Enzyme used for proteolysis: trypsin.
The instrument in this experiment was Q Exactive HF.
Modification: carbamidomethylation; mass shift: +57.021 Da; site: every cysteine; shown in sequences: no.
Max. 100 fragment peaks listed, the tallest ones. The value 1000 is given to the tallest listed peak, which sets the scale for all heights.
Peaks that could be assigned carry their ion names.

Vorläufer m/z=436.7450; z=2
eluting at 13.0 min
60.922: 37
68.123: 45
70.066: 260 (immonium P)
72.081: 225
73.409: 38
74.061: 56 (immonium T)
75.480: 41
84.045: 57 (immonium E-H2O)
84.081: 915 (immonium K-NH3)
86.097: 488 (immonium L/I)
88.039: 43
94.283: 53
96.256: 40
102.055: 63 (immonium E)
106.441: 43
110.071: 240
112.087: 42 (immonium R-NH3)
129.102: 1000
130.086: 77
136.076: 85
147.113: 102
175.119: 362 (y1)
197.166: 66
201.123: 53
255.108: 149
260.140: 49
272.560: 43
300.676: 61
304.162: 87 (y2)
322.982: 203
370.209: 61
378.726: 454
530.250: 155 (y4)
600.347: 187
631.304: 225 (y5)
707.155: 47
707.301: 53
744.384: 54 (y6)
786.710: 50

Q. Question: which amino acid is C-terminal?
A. Arginine (R).

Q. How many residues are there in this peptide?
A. Length: 7 residues.

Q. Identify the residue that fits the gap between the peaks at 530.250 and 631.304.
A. The gap amounts to 101.054; the matching residue is threonine (T) at residue mass 101.048.

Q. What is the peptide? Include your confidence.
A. KLTPEER - almost certain

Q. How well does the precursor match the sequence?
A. The calculated m/z equals 436.7454; accordingly, the error equals -1.0 ppm.

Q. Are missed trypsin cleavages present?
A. 1: after K1.

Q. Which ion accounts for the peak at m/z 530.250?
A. The ion y4 accounts for m/z 530.250: the last 4 residues (PEER), charge 1+.